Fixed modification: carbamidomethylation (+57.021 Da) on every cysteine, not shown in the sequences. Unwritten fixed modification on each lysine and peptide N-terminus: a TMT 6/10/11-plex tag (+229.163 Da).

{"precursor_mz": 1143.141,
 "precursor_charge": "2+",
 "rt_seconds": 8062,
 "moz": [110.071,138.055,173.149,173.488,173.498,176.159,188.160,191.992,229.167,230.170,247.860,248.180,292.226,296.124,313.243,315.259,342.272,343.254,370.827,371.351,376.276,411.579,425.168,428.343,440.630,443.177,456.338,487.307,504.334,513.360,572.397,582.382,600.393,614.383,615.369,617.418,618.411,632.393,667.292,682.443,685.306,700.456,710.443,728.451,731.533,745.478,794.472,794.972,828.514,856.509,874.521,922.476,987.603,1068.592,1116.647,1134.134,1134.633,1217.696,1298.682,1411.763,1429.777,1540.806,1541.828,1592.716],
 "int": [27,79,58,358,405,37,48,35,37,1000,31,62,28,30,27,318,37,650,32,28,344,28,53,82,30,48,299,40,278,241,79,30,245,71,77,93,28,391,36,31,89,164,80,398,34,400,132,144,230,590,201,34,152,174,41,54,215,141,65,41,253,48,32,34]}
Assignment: LLGSQQPDTELEIQQK
Confidence: 99%
Not ruled out: none in contention
PTMs: only the fixed ones; Chemical formula: C94[13C]8H171N23[15N]2O33; Calculated mass: 2284.2680 Da; Matched intensity: 78%; Neutral mass: 2284.267 Da; Order taken from the database: P7-D8
Ions assigned: 376.276 -> y1, 504.334 -> y2, 632.393 -> y3, 745.478 -> y4, 874.521 -> y5, 987.603 -> y6, 1116.647 -> y7, 1217.696 -> y8, 1429.777 -> y10, 343.254 -> b1, 456.338 -> b2, 513.360 -> b3, 600.393 -> b4, 728.451 -> b5, 856.509 -> b6, 1068.592 -> b8, 1298.682 -> b10, 1411.763 -> b11, 1540.806 -> b12, 487.307 -> y2-NH3, 614.383 -> y3-H2O, 615.369 -> y3-NH3, 582.382 -> b4-H2O, 710.443 -> b5-H2O, 315.259 -> a1, 428.343 -> a2, 572.397 -> a4, 700.456 -> a5, 828.514 -> a6, 1134.134 -> p-H2O^2, 1134.633 -> p-NH3^2, 443.177 -> int(PDTE), 685.306 -> int(PDTELE), 230.170 -> whole tag

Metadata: Origin (species): Sus scrofa domesticus. Sample conditions: strain: Large White; material: myocardial tissue. For digestion, trypsin was used. Instrument: Orbitrap Fusion (fragmentation by HCD).